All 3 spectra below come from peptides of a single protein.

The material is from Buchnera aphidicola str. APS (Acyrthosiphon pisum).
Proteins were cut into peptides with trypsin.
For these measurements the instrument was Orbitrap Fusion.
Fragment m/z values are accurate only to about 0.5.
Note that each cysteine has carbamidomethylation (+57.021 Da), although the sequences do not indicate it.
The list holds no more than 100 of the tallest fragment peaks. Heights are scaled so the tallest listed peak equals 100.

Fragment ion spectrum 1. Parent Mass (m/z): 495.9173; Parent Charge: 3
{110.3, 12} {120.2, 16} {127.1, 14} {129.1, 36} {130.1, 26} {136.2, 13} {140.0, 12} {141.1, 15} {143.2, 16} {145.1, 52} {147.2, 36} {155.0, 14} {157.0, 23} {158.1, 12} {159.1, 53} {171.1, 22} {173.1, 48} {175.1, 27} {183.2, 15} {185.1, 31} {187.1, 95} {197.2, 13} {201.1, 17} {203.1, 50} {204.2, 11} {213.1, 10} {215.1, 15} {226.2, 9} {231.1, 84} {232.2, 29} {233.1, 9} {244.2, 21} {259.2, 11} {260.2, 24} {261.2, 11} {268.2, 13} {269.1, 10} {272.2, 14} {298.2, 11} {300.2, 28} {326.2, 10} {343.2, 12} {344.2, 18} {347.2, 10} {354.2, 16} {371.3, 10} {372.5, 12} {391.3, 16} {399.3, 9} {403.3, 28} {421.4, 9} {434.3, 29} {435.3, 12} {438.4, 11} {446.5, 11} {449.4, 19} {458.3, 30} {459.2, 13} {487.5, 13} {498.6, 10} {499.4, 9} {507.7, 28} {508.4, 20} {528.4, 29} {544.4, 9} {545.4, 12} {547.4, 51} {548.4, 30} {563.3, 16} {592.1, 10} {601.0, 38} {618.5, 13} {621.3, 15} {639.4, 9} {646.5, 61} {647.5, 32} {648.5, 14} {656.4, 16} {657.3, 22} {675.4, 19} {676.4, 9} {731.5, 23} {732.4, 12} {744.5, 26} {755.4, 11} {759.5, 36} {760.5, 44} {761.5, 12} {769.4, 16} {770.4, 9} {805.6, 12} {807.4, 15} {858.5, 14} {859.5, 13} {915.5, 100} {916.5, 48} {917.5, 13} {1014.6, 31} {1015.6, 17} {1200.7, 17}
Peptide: ATIGEVGNSEHMLK (prob. 0.99)
Fragment assignments: 147.2 = y1; 260.2 = y2; 391.3 = y3; 528.4 = y4; 744.5 = y6; 858.5 = y7; 915.5 = y8; 458.3 = y8^2; 1014.6 = y9; 1200.7 = y11; 601.0 = y11^2; 173.1 = b2; 343.2 = b4; 129.1 = y1-H2O; 639.4 = y5-H2O; 145.1 = a2; 657.3 = y5 or y12^2; 110.3 = imm(H); 916.5 = y8+i; 1015.6 = y9+i

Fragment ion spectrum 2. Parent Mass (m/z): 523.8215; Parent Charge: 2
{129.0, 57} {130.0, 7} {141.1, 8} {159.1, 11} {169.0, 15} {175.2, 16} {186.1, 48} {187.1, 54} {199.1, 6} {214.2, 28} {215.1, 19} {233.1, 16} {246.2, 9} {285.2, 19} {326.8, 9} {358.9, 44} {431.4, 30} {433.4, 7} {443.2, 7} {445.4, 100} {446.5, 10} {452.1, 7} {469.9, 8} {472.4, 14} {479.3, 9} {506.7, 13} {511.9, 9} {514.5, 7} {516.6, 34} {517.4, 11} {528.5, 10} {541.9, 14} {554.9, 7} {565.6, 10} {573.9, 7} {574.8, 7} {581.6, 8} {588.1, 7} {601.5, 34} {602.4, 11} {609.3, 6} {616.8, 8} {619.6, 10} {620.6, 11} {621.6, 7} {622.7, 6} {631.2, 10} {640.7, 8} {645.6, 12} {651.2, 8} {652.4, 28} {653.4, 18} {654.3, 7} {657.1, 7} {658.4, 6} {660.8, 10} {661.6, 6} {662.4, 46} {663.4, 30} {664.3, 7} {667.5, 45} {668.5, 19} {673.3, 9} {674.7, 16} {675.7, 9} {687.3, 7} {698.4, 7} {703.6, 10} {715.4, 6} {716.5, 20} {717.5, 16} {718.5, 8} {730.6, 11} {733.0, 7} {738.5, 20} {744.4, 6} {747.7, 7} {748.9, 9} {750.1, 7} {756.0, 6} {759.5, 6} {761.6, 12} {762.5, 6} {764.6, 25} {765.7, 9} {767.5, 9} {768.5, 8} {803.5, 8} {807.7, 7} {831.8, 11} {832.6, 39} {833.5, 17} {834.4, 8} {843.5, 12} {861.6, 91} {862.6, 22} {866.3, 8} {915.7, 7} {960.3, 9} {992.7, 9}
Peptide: GKPYSLLLR (prob. 0.99)
Fragment assignments: 175.2 = y1; 514.5 = y4; 601.5 = y5; 764.6 = y6; 861.6 = y7; 431.4 = y7^2; 186.1 = b2; 759.5 = b7; 843.5 = y7-H2O; 602.4 = y5+i; 765.7 = y6+i; 862.6 = y7+i

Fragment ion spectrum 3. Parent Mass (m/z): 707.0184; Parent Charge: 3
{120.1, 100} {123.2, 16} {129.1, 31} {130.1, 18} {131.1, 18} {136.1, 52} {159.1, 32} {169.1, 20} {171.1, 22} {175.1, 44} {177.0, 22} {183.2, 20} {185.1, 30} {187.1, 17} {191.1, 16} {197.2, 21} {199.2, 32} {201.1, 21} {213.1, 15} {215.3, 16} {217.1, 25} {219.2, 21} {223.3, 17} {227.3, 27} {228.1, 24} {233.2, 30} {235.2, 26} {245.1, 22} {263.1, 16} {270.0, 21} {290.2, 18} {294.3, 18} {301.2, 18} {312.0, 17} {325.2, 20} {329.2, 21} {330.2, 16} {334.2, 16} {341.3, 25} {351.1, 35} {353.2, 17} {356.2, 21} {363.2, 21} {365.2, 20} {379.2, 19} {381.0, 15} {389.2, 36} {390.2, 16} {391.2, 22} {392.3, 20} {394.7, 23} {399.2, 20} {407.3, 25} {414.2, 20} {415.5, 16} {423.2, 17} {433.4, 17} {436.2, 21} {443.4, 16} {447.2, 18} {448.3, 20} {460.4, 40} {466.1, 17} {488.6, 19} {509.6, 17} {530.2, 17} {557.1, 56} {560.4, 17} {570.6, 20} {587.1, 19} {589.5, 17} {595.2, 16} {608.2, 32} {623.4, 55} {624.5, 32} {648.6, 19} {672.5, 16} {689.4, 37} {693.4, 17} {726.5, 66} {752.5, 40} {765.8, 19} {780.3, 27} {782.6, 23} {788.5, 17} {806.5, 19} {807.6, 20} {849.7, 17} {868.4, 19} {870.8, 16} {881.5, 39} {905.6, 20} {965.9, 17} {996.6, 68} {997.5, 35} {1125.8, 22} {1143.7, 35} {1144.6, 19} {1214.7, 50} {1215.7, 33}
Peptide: SAGSYVQLVAFDEEYATLR (prob. 0.99)
Fragment assignments: 175.1 = y1; 389.2 = y3; 460.4 = y4; 623.4 = y5; 752.5 = y6; 881.5 = y7; 996.6 = y8; 1143.7 = y9; 1214.7 = y10; 608.2 = y10^2; 159.1 = b2; 693.4 = b7; 806.5 = b8; 905.6 = b9; 443.4 = y4-NH3; 448.3 = b5-H2O; 788.5 = b8-H2O; 120.1 = imm(F); 136.1 = imm(Y); 997.5 = y8+i; 1144.6 = y9+i; 1215.7 = y10+i

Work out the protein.
Large ribosomal subunit protein uL2 (rplB, P57588).

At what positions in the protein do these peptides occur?
GKPYSLLLR (27-35), SAGSYVQLVAFDEEYATLR (157-175), ATIGEVGNSEHMLK (190-203).

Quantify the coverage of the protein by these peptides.
Coverage 15% (42/273 residues).